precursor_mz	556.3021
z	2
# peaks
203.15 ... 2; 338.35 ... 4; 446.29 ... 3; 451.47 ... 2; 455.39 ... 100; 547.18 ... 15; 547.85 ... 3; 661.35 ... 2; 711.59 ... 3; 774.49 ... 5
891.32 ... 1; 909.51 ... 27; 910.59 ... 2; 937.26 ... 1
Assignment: AMPTFILYR
Certainty: very high, 99%
Other contenders: none
Molecular formula: C53H82N12O12S
Backbone bonds with an ion: 4 of 8
Protein's organism: Serendipita vermifera
Order not shown by the fragments: A1-M2, P3-T4, F5-I6, Y8-R9
Peaks accounted for: y2 +YR at 338.35, y3 +L at 451.47, y5 +FI at 711.59, y7 +PT at 909.51, y7^2 at 455.39, b2 +AM at 203.15, b6 at 661.35, b7 +L at 774.49, y7-H2O^2 at 446.29, precursor-H2O^2 at 547.18, y7 13C at 910.59

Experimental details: Taxonomy: Serendipita vermifera MAFF 305830. Fungal material lysed in SDS buffer, proteins TCA-precipitated, denatured, reduced and trypsin-digested; peptides analysed by two-dimensional LC-MS/MS on an LTQ Orbitrap. Digestion enzyme: trypsin. Expect fragment mass errors of up to 0.5 m/z.